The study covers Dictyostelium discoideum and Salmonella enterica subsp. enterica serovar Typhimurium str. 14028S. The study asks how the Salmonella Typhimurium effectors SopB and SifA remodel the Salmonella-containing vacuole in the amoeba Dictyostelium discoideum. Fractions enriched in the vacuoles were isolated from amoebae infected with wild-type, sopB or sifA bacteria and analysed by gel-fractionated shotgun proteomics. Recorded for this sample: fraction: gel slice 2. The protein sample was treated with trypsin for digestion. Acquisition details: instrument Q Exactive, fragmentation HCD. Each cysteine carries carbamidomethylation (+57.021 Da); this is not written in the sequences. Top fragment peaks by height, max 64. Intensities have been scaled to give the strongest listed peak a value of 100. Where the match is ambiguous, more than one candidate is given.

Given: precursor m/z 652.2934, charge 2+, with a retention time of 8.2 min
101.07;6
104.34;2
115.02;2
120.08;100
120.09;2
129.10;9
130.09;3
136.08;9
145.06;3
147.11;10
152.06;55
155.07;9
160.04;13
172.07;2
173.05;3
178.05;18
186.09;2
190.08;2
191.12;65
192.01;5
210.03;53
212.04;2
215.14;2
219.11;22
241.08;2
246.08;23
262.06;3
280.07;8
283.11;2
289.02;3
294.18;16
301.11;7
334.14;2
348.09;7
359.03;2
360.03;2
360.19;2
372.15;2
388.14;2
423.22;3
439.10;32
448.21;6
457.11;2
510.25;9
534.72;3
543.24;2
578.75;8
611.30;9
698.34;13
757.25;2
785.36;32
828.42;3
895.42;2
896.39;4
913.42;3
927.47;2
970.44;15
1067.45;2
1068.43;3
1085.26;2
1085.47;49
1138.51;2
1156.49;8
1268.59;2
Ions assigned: 147.11 y_1, 294.18 y_2, 423.22 y_3, 510.25 y_4, 611.30 y_5, 698.34 y_6, 785.36 y_7, 913.42 y_8, 970.44 y_9, 1085.47 y_10, 543.24 y_10++, 1156.49 y_11, 578.75 y_11++, 219.11 b_2, 334.14 b_3, 129.10 y_1-H2O, 130.09 y_1-NH3, 895.42 y_8-H2O, 896.39 y_8-NH3, 448.21 y_8-H2O++, 1067.45 y_10-H2O, 1068.43 y_10-NH3, 534.72 y_10-NH3++, 1138.51 y_11-H2O, 191.12 a_2, 145.06 internal-N[+0.9840]G-CO, 173.05 internal-N[+0.9840]G, 186.09 internal-GQ, 301.11 internal-N[+0.9840]GQ, 388.14 internal-N[+0.9840]GQS, 101.07 imm. Q, 120.08 imm. F
Shortlist: {"FAN[+0.9840]GQSSTSEFK": 0.99}
Modified residues: deamidation on N3; Formula: C56H82N14O22; Precursor error: -0.4 ppm; Bonds covered: 11 of 11; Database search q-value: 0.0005; Source protein: SH3 domain-containing protein (docA, Q54DS6); Residues the ladder does not order: none